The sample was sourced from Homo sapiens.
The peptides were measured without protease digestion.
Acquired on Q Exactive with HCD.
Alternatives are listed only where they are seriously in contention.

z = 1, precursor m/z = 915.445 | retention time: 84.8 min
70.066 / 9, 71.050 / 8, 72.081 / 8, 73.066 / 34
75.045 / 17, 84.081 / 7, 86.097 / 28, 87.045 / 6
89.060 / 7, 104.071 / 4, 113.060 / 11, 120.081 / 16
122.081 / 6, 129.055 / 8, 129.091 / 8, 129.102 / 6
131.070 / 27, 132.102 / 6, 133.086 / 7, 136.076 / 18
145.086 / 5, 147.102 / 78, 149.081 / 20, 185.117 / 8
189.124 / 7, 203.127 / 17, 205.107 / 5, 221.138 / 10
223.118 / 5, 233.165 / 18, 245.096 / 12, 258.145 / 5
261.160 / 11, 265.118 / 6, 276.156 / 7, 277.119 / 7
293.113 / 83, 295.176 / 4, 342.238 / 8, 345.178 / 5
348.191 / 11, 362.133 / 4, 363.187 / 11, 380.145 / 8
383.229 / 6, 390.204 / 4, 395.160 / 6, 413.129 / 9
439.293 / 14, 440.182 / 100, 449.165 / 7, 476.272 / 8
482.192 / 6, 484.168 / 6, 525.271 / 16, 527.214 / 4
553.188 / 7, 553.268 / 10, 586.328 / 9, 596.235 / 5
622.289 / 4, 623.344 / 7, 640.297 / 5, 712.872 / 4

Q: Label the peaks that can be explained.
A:
mz,ion
132.102,y1
189.124,y2
276.156,y3
363.187,y4
476.272,y5
623.344,y6
293.113,b2
440.182,b3
553.268,b4
640.297,b5
258.145,y3-H2O
345.178,y4-H2O
622.289,b5-H2O
265.118,a2
525.271,a4
348.191,internal FIS
390.204,internal EFI
86.097,imm(L/I)
120.081,imm(F)
136.076,imm(Y)

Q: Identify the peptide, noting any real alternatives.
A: YEFISSGL
Posterior probability: 0.99
Also possible: none